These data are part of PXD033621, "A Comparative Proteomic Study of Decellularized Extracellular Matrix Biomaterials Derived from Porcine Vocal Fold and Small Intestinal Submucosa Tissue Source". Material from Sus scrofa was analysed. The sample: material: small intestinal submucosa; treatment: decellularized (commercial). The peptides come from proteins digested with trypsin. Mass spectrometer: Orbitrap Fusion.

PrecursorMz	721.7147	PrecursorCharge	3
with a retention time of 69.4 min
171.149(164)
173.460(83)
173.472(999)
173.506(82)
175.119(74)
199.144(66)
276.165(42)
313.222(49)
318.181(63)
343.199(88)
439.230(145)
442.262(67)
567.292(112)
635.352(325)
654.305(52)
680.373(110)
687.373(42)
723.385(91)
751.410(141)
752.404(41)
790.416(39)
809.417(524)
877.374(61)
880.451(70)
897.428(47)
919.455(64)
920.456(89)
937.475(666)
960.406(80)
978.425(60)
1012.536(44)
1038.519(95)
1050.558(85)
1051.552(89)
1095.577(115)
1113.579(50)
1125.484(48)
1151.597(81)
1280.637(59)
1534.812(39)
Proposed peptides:
- VVSGVSTGPVETLQSSPVTYR [0.99]
Calculated mass: 2162.1219 Da
Precursor mass error: +0.2 ppm
Explained intensity: 54%
Backbone bonds with an ion: 11 of 20
Observed mass: 2162.122 Da
Peak labels:
175.119: y1
439.230: y3
635.352: y5
318.181: y5++
809.417: y7
937.475: y8
1050.558: y9
1151.597: y10
199.144: b2
343.199: b4
442.262: b5
687.373: b8
1012.536: b11
1113.579: b12
919.455: y8-H2O
920.456: y8-NH3
1095.577: b12-H2O
171.149: a2
1051.552: y9 M+1